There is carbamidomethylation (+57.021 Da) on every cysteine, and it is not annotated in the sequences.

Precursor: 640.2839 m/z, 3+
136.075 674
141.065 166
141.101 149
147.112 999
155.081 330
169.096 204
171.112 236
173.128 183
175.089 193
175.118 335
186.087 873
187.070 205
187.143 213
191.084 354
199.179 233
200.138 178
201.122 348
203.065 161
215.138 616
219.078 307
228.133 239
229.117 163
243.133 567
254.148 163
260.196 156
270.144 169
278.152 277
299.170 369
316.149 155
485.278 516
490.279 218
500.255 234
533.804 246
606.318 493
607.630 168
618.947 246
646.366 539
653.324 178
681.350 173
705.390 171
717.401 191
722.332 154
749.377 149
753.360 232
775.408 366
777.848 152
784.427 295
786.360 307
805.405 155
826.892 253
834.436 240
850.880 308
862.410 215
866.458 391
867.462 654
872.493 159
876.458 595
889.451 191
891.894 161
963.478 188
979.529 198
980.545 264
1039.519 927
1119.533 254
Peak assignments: 136.075: immonium Y, 147.112: y1, 155.081: b2-CH4SO, 191.084: a2, 219.078: b2, 278.152: y2, 618.947: prec-CH4SO(3+), 722.332: y12(2+), 777.848: y13-NH3(2+), 786.360: y13(2+), 850.880: y14(2+)
Peptide matches:
* M(ox)AEQAERYEDMASLMK, fairly confident
Mods: oxidation on M1
Formula: C78H127N21O29S3
Theoretical neutral mass: 1917.8271 Da
Precursor mass error: +1.5 ppm
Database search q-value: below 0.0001

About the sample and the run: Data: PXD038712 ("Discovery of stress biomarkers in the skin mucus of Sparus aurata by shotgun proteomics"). Organism of origin: Sparus aurata. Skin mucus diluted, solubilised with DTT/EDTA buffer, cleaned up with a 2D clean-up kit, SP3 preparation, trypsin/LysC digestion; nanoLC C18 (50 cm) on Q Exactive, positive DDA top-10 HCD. Sample details: material: skin mucus; treatment: repeated net-handling. Peptides were produced with trypsin as the protease. MS used: Q Exactive.